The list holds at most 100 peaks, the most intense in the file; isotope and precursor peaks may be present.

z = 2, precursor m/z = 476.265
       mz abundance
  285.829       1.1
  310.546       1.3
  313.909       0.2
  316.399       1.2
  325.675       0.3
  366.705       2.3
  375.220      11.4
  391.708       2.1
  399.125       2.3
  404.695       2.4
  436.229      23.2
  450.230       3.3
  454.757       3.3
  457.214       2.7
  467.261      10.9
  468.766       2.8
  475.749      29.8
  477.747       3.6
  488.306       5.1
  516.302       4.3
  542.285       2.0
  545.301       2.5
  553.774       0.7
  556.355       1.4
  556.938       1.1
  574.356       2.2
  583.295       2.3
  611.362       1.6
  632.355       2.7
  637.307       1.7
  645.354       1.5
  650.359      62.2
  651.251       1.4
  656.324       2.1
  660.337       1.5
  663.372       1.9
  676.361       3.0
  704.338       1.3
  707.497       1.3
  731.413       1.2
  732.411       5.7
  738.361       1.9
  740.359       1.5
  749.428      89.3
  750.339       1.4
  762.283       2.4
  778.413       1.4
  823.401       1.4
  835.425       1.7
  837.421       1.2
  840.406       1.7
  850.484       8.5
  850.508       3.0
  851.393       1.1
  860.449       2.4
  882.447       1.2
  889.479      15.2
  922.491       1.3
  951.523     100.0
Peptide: TTVK(+86.04)FNR
How sure: probable, 90%
Mods: hydroxyisobutyrylation on K4
Share of listed intensity explained: 73%
Cleavages seen: 5 of 6
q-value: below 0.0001
Source protein: Programmed cell death protein 5 (Pdcd5, P56812)
Location: 107-113
Organism: Mus musculus
Neutral mass: 950.515 Da
Order not fixed by the main ion series: N6-R7
Peak assignments: 436.229 (y3+), 650.359 (y4+), 749.428 (y5+), 375.220 (y5++), 850.484 (y6+), 516.302 (b4+), 663.372 (b5+), 632.355 (y4-H2O+), 732.411 (y5-NH3+), 366.705 (y5-NH3++), 645.354 (b5-H2O+), 488.306 (a4+), 467.261 (precursor-H2O++), 951.523 (precursor+)

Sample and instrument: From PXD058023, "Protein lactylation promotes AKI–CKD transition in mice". Sample: Mus musculus. Recorded for this sample: material: kidney. enzyme=trypsin. The spectra were recorded on timsTOF Pro. Multiply charged fragments may be listed at their singly charged m/z, since the data were charge-deconvoluted.